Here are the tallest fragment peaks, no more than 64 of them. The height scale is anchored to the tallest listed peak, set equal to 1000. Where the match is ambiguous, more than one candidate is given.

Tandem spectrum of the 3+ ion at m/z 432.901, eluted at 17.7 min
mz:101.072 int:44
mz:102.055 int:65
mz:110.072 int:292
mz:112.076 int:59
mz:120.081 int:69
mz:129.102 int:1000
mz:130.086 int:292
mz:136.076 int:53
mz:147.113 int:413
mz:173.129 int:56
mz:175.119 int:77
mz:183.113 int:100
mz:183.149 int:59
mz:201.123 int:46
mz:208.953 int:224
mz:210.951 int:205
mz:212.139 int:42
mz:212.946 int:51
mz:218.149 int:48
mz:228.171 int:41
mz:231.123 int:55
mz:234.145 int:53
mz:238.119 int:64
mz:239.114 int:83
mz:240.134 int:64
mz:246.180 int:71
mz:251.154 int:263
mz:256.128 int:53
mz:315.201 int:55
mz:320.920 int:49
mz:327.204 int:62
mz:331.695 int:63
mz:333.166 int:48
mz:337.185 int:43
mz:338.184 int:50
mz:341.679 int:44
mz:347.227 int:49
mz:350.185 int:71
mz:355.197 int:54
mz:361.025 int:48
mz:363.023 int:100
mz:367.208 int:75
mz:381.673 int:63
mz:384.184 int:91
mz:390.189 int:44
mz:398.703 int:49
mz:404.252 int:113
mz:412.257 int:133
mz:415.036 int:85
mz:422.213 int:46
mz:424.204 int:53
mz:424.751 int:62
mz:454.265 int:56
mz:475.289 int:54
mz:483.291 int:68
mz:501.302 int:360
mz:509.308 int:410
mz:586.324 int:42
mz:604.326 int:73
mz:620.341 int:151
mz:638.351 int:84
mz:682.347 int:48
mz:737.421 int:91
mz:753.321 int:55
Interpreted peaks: 129.102 y1-18 | 147.113 y1 | 501.302 y5 | 110.072 immonium H | 130.086 y1-17 | 251.154 y5^2+ | 404.252 y4 | 367.208 b3 | 246.180 y2 | 350.185 b3-17 | 483.291 y5-18 | 238.119 int. PGT-18 | 355.197 int. PGTV | 256.128 int. PGT | 338.184 int. THV | 398.703 b7^2+ | 347.227 y3 | 682.347 b6 | 333.166 b6-17^2+ | 341.679 b6^2+ | 390.189 b7-17^2+ | 212.139 b2-18 | 228.171 y2-18
Best hit: KTHVTN(deam)NPGTVK (85%) or KTHVTNN(deam)PGTVK (10%)
The fragments leave the site open.
Modified residues: deamidation on N6; Formula: C55H93N17O19; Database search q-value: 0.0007; Protein match: PDZ and LIM domain 5 (Pdlim5, Q9CRA2); Order not shown by the fragments: K1-H3, V4-N6

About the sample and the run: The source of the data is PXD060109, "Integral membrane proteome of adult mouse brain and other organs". The sample comes from Mus musculus. Sample conditions: genotype: wild type; material: skeletal muscle; extract: integral membrane fraction (carbonate-extracted); time: adult. Enzymatic digestion was performed using trypsin.